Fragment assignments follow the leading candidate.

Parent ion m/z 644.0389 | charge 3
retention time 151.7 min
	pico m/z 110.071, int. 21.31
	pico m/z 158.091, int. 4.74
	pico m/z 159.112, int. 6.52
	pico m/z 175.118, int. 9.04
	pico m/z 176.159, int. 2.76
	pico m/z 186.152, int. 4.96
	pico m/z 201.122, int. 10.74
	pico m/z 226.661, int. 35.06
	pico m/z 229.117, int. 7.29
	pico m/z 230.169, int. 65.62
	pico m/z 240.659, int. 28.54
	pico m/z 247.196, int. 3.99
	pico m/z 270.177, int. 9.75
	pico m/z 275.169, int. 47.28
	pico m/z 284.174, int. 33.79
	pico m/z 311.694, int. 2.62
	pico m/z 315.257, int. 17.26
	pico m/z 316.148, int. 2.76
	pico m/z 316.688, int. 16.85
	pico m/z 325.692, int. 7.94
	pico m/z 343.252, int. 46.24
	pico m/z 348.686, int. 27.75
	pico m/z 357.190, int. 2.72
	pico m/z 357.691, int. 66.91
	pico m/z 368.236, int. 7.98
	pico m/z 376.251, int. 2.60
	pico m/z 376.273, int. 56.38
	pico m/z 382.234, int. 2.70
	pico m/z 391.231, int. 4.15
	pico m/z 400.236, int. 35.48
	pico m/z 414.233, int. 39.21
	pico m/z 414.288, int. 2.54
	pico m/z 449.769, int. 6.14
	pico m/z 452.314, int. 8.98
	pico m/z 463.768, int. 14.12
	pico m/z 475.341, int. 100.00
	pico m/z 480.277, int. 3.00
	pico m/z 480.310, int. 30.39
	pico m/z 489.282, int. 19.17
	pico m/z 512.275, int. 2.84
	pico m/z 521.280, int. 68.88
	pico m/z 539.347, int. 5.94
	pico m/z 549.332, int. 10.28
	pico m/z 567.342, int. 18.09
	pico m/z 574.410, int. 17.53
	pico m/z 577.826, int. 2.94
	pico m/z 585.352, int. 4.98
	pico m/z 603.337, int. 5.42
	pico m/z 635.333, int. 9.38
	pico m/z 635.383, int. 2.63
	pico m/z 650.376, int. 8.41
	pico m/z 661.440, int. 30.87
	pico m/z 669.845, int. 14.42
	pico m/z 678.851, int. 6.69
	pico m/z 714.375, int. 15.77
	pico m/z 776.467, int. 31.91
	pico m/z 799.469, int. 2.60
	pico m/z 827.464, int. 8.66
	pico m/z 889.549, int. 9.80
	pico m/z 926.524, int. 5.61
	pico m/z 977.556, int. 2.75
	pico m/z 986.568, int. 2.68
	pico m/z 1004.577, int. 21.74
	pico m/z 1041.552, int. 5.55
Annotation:
y1 +K(+229.16) 376.273
y2 +V 475.341
y3 +V 574.410
y4 +S 661.440
y5 +D 776.467
y6 +L 889.549
y7 +D 1004.577
b1 +(+229.16)-L 343.252
b2 +H 480.310
b2++ 240.659
b3 +S 567.342
b3++ 284.174
b4 +M(+15.99) 714.375
b4++ 357.691
b5 +I 827.464
b5++ 414.233
b6 +V 926.524
b6++ 463.768
b7 +D 1041.552
b7++ 521.280
b8++ +L 577.826
b9++ +D 635.333
b10++ +S 678.851
y7-H2O 986.568
b3-H2O 549.332
b3-H2O++ 275.169
b4-CH4SO 650.376
b4-H2O++ 348.686
b7-CH4SO 977.556
b7-H2O++ 512.275
b10-H2O++ 669.845
a1 315.257
a2 452.314
a3 539.347
a5 799.469
int(DL-CO) 201.122
int(DL) 229.117
int(LDS) 316.148
immonium H 110.071
tag ion 230.169
Candidate: (+229.16)-LHSM(+15.99)IVDLDSVVK(+229.16)
Posterior probability: 99%
Lower-ranked matches: none close
Monoisotopic mass: 1929.1011 Da
Precursor error: -3.2 ppm
Backbone bonds with an ion: 12 of 12
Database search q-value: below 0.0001
Protein match: MICOS complex subunit Mic60 (Immt, Q3KR86)
Position in protein: 283-295
Neutral mass: 1929.095 Da
Order not shown by the fragments: none

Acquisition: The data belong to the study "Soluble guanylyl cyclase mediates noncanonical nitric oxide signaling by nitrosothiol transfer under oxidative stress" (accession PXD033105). The study covers Mus musculus and Rattus norvegicus. The enzyme used for digestion was trypsin. The instrument in this experiment was Q Exactive HF.